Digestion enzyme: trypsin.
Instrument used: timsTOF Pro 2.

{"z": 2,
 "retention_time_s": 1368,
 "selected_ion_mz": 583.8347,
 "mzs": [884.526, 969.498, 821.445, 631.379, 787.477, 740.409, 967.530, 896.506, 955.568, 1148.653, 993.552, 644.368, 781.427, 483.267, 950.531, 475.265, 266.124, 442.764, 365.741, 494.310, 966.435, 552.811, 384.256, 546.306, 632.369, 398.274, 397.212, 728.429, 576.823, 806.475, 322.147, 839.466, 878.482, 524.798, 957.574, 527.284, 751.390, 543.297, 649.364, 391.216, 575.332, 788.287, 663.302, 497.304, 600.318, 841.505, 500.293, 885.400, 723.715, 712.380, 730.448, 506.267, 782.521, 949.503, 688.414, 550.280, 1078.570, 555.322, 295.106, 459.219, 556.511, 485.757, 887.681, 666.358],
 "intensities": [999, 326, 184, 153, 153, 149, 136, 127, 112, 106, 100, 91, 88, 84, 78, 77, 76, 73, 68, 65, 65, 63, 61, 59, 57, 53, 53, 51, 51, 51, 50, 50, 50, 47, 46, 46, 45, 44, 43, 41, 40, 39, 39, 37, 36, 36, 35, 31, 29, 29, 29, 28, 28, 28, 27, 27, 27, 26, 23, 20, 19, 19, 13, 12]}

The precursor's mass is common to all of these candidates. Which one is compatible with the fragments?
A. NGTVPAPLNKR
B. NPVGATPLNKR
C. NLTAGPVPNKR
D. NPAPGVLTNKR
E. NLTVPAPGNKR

It's D: NPAPGVLTNKR. Matching the b and y ions to the spectrum gives 0 for A, 2 for B, 0 for C, 7 for D and 0 for E.

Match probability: 0.99
Fragment ions: 442.76 -> y8++, 500.29 -> y4-H2O, 575.33 -> precursor-NH3++, 631.38 -> y5, 649.36 -> b7, 730.45 -> y6, 787.48 -> y7, 884.53 -> y8, 955.57 -> y9